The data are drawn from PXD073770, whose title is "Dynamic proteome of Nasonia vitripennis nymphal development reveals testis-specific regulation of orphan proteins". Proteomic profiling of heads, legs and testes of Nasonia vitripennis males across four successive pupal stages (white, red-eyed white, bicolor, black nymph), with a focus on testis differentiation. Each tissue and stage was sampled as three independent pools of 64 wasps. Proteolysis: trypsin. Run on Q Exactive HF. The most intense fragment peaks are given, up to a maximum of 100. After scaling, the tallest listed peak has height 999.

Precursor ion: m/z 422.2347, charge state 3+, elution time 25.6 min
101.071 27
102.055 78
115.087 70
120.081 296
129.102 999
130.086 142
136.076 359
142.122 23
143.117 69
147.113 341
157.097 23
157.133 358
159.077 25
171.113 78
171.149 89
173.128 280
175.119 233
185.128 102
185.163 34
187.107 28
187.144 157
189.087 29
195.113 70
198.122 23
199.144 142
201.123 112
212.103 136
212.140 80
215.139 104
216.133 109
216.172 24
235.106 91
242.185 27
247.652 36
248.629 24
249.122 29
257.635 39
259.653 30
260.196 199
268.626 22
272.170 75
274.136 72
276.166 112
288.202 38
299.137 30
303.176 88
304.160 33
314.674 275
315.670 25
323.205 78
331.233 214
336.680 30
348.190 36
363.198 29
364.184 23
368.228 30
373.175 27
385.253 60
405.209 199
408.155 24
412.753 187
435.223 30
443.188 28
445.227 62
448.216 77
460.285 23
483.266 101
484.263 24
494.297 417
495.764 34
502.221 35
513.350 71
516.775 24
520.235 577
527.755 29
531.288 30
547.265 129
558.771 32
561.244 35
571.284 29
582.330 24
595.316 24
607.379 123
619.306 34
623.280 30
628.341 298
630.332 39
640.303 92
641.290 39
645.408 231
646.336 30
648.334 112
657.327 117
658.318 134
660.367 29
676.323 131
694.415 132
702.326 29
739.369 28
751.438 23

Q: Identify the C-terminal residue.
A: Lysine (K)

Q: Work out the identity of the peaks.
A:
ion	m/z
y(1)-H2O	129.102
y(1)-NH3	130.086
Imm-Y	136.076
y(1)	147.113
b(3) 2+	157.097
b(2)-H2O	198.122
b(2)	216.133
y(2)-H2O	242.185
y(4) 2+	247.652
b(5)-H2O 2+	248.629
b(5)-NH3 2+	249.122
b(5) 2+	257.635
y(2)	260.196
int. PNS	299.137
y(3)	331.233
int. LYA	348.190
int. SLY	364.184
int. SLYA	435.223
int. PNSGS	443.188
y(4)	494.297
y(10)-NH3 2+	516.775
b(6)	571.284
y(5)	607.379
b(7)-H2O	640.303
b(7)-NH3	641.290
b(7)	658.318
y(6)	694.415
y(7)	751.438

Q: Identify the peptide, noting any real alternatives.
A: SKPNSGSLYAIK (prob. 99%)

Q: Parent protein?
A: Regucalcin (100113493, A0A7M7R298), residues 282 to 293.